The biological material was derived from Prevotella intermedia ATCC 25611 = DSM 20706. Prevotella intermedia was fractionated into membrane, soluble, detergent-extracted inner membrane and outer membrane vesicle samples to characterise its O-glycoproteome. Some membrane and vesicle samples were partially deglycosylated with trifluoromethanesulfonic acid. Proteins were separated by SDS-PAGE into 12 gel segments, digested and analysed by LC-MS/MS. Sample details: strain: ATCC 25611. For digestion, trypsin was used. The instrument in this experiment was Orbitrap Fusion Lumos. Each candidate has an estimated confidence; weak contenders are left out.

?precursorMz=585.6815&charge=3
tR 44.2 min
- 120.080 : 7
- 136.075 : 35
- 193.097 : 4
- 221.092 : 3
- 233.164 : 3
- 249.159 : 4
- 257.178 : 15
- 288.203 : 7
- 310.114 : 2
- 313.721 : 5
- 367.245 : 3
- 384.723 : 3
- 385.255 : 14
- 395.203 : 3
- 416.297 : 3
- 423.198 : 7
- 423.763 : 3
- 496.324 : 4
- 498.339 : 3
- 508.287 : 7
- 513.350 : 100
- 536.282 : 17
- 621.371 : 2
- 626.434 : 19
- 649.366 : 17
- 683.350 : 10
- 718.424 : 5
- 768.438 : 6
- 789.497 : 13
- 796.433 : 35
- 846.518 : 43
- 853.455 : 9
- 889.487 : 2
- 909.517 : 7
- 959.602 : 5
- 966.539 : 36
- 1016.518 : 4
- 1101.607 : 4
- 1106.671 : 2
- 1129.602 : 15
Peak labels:
416.297: y3
513.350: y4
257.178: y4++
626.434: y5
313.721: y5++
789.497: y6
846.518: y7
423.763: y7++
959.602: y8
1106.671: y9
423.198: b4
536.282: b5
649.366: b6
796.433: b7
909.517: b8
966.539: b9
1129.602: b10
496.324: y4-NH3
395.203: a4
508.287: a5
621.371: a6
768.438: a7
1101.607: a10
193.097: internal GY-CO
221.092: internal GY
310.114: internal GDH
367.245: internal PIR
120.080: imm F
136.075: imm Y
Peptide candidates:
* IGDHIIFIGYLPIRK [very high]
Formula: C85H135N21O19
Calculated mass: 1754.0243 Da
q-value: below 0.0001